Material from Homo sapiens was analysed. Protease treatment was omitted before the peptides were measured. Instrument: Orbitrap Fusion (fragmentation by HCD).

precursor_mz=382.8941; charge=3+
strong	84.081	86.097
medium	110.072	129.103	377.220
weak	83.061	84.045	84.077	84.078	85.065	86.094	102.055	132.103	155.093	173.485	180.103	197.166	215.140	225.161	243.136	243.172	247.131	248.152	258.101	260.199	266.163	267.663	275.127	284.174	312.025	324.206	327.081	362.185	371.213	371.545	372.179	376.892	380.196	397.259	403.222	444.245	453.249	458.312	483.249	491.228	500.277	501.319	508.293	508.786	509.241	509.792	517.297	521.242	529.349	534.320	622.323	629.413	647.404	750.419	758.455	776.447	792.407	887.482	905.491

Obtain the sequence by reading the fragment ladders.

Precursor m/z = 382.8941, charge = 3+, neutral mass = 1145.660 Da.

Series: y; read from: C-terminus; start: water plus a proton (19.018):
y1 132.103: +113.085 = L/I
y2 260.199: +128.096 = K
y3 397.259: +137.060 = H
y4 534.320: +137.061 = H
y5 647.404: +113.084 = L/I
y6 776.447: +129.043 = E
y7 905.491: +129.044 = E
Gap from the last y ion to MH+: 241.18 = a gap (could be K + L/I, in either order)

The b ions, taken from the N-terminus, build up from a proton (1.007):
b ion 500.277: +499.270 = a gap (residues unknown)
b ion 750.419: +250.142 = a gap (could be H + L/I, in either order)
b ion 887.482: +137.063 = H
Step from the last b ion to MH+ less water: 241.18 = a gap (could be K + L/I, in either order)

What the steps support is <gap 241.18>EELHHKL; they leave the rest open. Each L may be isoleucine.

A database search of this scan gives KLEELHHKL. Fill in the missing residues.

241.18: KL, 241.179 by calculation
Whole peptide: calculated 1145.656 Da, measured 1145.660.

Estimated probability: 0.99
Matched peaks:
84.045  immonium E-H2O
84.081  immonium K-NH3
86.097  immonium L/I
102.055  immonium E
110.072  immonium H
132.103  y1
215.140  LE-CO internal
225.161  b2-NH3
243.136  LE internal
243.172  y2-NH3
247.131  HH-CO internal
260.199  y2
266.163  HK internal
267.663  y4^2
275.127  HH internal
324.206  y5^2
362.185  ELH-H2O internal
372.179  LEE internal
376.892  parent-H2O^3
377.220  parent-NH3^3
380.196  ELH internal
397.259  y3
403.222  HHK internal
444.245  b7^2
453.249  y7^2
483.249  b4-NH3
500.277  b4
508.293  b8^2
509.241  EELH internal
509.792  y8^2
517.297  y4-NH3
534.320  y4
647.404  y5
750.419  b6
776.447  y6
887.482  b7
905.491  y7